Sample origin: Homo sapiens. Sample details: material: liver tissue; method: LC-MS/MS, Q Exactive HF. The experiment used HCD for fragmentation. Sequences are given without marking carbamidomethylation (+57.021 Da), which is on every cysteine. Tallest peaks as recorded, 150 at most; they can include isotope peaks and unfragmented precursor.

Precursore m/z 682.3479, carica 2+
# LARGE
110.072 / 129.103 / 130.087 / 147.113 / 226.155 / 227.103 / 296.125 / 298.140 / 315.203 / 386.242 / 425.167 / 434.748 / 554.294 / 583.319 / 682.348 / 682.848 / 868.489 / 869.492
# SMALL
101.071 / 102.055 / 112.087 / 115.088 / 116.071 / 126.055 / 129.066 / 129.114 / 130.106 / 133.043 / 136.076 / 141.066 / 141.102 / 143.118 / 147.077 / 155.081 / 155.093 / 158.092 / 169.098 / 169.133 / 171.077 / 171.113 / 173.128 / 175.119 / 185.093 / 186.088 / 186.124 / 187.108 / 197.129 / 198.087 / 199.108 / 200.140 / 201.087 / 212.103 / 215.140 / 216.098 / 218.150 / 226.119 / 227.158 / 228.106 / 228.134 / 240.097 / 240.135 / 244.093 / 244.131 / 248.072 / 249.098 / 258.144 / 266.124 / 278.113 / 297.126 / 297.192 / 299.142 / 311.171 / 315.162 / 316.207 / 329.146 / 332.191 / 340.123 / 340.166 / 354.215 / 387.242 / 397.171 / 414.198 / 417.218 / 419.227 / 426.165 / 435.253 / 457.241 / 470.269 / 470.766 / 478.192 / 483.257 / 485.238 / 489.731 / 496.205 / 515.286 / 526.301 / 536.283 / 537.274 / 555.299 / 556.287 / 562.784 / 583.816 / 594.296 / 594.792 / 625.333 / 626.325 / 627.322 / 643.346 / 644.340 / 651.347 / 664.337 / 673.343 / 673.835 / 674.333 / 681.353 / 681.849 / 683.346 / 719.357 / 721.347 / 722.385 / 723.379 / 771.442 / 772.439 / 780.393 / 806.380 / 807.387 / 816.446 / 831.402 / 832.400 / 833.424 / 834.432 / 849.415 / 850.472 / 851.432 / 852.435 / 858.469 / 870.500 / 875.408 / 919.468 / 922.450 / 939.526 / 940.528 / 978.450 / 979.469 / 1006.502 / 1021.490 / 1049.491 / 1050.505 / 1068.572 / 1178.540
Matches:
1. (-17.03)-QSPEAPKQEAPAK | 99%
Molecular formula: C59H94N16O21 | Calculated mass: 1362.6779 Da | Intensity explained: 79% | Bonds covered: 11 of 12 | Species: Homo sapiens | Precursor neutral mass: 1362.681 Da
Fragment matches: prec^2 at 682.348; y8 at 868.489; y3 at 315.203; y1-H2O at 129.103; int PE at 227.103; y1 at 147.113; int PKQEA at 554.294; prec^2+i at 682.848; b4 at 425.167; int PEA at 298.140; y8+i at 869.492; b3 at 296.125; y11^2 at 583.319; y8^2 at 434.748; y1-NH3 at 130.087; y4 at 386.242; int PK at 226.155; y9^2 at 470.269; prec^2+2i at 683.346; b3-H2O at 278.113; y9 at 939.526; y11^2+i at 583.816; y2 at 218.150; y6-H2O at 625.333; int AP at 169.098; int PE-CO at 199.108; int PKQEA+i at 555.299; b9 at 978.450; b5 at 496.205; int PKQE at 483.257; a4 at 397.171; b10 at 1049.491; y7 at 771.442; y6 at 643.346; y9^2+i at 470.766; int AP-CO at 141.102; prec-H2O^2 at 673.343; y3-H2O at 297.192; y5 at 515.286; y3+i at 316.207; int QEA at 329.146; b8 at 849.415; y8^2+i at 435.253; prec-NH3^2 at 673.835; y10 at 1068.572; imm. Q at 101.071; y9+i at 940.528; y8+2i at 870.500; int PE+i at 228.106; imm. E at 102.055; b7 at 721.347; int KQEA at 457.241; int APA at 240.135; y8-H2O at 850.472; y2-H2O at 200.140; int PEAPKQ at 651.347; int PEA+i at 299.142; b8-H2O at 831.402; a2 at 171.077; b8-H2O+i at 832.400; int SP at 185.093; int PKQ at 354.215; b5-H2O at 478.192; y1-H2O+i at 130.106; y7+i at 772.439; b9^2 at 489.731; b3+i at 297.126; int PK+i at 227.158; y4+i at 387.242; int EA at 201.087; prec-NH3^2+i at 674.333